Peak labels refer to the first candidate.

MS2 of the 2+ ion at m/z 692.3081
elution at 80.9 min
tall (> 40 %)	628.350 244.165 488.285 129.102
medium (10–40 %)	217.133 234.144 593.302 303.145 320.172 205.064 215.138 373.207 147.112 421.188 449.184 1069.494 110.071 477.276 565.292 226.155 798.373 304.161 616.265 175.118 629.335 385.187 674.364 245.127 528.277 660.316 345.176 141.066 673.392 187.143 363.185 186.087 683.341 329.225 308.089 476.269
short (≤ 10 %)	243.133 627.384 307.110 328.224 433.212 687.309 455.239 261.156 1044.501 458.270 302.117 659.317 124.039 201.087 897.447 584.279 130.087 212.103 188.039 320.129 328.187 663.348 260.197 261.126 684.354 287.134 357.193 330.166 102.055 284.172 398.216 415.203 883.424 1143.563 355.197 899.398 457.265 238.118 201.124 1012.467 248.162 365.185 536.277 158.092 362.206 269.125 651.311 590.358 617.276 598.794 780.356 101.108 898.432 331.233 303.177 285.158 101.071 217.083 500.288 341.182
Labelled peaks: 101.11 is imm. K; 102.06 is imm. E; 110.07 is imm. H; 129.10 is y1-18; 130.09 is y1-17; 147.11 is y1; 158.09 is a3; 186.09 is b3; 261.16 is y3; 398.22 is y4; 455.24 is y5; 584.28 is y6; 683.34 is y7; 780.36 is y8-18; 798.37 is y8; 897.45 is y9; 1012.47 is y10; 1069.49 is y11
Match: GGAEGDVDVEGHGGK
Reliability: good
Monoisotopic mass: 1382.6062 Da
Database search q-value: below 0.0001
Residues whose order the peaks leave open: G1-A3

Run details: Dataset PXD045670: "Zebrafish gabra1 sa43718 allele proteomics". In terms of species, the sample is from Danio rerio. Conditions of this sample: material: whole brain homogenate. Cleavage enzyme: trypsin. Note that the instrument was Q Exactive.